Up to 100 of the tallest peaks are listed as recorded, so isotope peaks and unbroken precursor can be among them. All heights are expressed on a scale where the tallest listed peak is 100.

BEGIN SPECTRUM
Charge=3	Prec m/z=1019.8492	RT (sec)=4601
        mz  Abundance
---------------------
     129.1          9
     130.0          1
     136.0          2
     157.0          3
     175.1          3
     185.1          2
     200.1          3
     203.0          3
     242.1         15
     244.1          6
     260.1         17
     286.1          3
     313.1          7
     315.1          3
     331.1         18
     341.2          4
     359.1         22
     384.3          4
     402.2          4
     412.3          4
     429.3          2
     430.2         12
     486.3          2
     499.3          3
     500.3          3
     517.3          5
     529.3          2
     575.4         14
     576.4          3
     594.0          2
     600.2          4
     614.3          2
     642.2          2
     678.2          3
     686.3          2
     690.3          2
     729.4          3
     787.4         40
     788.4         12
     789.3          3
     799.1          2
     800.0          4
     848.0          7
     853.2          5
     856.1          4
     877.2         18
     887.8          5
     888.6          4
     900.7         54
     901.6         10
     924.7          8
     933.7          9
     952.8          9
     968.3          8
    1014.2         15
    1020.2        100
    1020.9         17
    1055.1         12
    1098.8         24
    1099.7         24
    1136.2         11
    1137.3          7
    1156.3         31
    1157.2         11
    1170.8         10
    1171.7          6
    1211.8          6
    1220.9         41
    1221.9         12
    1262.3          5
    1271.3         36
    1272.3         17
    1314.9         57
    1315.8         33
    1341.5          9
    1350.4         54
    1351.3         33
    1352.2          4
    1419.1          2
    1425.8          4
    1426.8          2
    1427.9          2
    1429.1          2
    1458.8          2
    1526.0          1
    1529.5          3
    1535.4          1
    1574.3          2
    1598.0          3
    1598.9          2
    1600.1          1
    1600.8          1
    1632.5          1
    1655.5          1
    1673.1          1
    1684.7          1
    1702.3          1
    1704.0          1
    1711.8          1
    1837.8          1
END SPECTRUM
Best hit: DSGVASTEDSSSSHITAAALAAKIPDSIISR (0.99)
Mods: none
Theoretical neutral mass: 3056.5262 Da
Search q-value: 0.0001
Protein: Gephyrin (Gphn, Q8BUV3)
Residues: 221-251
Measured neutral mass: 3056.526 Da
Interpreted peaks: y5 at 575.4 | y6 at 690.3 | y7 at 787.4 | y11 at 1170.8 | y14 at 1425.8 | y16 at 1598.0 | y17²⁺ at 856.1 | y18²⁺ at 924.7 | y19²⁺ at 968.3 | y21²⁺ at 1055.1 | y22²⁺ at 1098.8 | y23²⁺ at 1156.3 | y24²⁺ at 1220.9 | y25²⁺ at 1271.3 | y26²⁺ at 1314.9 | y26³⁺ at 877.2 | y27²⁺ at 1350.4 | y28³⁺ at 933.7 | y29³⁺ at 952.8 | b2 at 203.0 | b3 at 260.1 | b4 at 359.1 | b5 at 430.2 | b6 at 517.3 | b19²⁺ at 887.8 | b24²⁺ at 1136.2 | y2-H2O at 244.1 | y24-H2O²⁺ at 1211.8 | y25-H2O²⁺ at 1262.3 | b2-H2O at 185.1 | b3-H2O at 242.1 | b4-H2O at 341.2 | b5-H2O at 412.3 | b6-H2O at 499.3 | b7-H2O at 600.2 | b8-H2O at 729.4 | a4 at 331.1 | a5 at 402.2 | y27³⁺ or y8 at 900.7 | precursor-H2O³⁺ at 1014.2 | y5 13C at 576.4 | y7 13C at 788.4 | y11 13C at 1171.7 | y14 13C at 1426.8 | y16 13C at 1598.9

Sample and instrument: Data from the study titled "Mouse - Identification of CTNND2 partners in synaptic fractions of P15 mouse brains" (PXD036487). Biological source: Mus musculus. The sample: strain: Swiss; material: brain synaptic membrane fraction; time: postnatal day 15. The enzyme used for digestion was trypsin. For these measurements the instrument was Orbitrap Fusion and fragmentation was done by HCD. Fragments were measured at unit resolution, so match them within 0.5 m/z.